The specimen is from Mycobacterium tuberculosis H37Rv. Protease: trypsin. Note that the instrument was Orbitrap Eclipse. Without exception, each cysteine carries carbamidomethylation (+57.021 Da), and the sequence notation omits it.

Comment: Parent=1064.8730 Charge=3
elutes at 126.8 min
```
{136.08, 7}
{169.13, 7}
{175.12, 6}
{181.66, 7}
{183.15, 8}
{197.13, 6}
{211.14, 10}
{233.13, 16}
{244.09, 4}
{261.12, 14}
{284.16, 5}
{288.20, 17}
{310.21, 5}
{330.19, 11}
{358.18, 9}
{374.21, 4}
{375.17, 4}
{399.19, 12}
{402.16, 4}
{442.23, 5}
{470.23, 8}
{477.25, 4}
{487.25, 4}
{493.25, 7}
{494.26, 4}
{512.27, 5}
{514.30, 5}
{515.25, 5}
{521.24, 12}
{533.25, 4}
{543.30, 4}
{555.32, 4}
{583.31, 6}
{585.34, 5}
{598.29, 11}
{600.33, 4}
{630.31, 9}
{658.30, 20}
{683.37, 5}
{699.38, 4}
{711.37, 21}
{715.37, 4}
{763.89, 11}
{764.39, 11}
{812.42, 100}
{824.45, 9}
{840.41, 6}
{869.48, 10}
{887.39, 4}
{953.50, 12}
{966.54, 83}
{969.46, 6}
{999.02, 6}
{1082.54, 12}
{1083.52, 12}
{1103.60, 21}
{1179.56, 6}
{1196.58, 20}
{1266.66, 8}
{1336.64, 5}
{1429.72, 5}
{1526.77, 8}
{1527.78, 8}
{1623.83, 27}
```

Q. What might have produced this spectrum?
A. IPVSDAQLEENPYLPPYYHPGLNAPEIR (confident, 98%)

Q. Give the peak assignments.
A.
* 812.42 = y14++
* 966.54 = y9+
* 1623.83 = y14+
* 1103.60 = y10+
* 711.37 = b7+
* 1196.58 = b11+
* 658.30 = int PPYYH
* 288.20 = y2+
* 233.13 = int PY-CO
* 261.12 = int PY
* 1082.54 = b10+
* 521.24 = int PPYY
* 953.50 = b9+
* 399.19 = int PVSD
* 598.29 = int PVSDAQ
* 764.39 = y13++ iso1
* 763.89 = y13++
* 869.48 = y8+
* 211.14 = b2+
* 824.45 = b8+
* 358.18 = int PPY
* 1266.66 = y11+
* 1527.78 = y13+ iso1
* 470.23 = int PVSDA
* 1526.77 = y13+
* 183.15 = a2+
* 136.08 = immonium Y
* 169.13 = int PV-CO
* 1179.56 = b11-NH3+
* 999.02 = y17++
* 175.12 = y1+
* 197.13 = int PV
* 583.31 = b6+
* 284.16 = int PVS
* 512.27 = b5+
* 514.30 = y4+
* 442.23 = int AQLE
* 310.21 = b3+
* 683.37 = a7+
* 585.34 = y5+
* 1429.72 = y12+
* 374.21 = int PYL
* 402.16 = int SDAQ
* 699.38 = y6+
* 715.37 = y12++
* 555.32 = a6+
* 244.09 = int EN
* 543.30 = y10-H2O++
* 375.17 = int NPY
* 494.26 = b5-H2O+

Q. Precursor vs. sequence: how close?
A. Theoretical m/z 1064.8715; mass error +1.4 ppm.

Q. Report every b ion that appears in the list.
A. b2, b3, b5, b6, b7, b8, b9, b10 and b11.

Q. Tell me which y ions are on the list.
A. y1, y2, y4, y5, y6, y8, y9, y10, y11, y12, y13, y14 and y17.

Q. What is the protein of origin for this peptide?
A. Pyruvate dehydrogenase E1 component (aceE, P9WIS9), residues 456 to 483.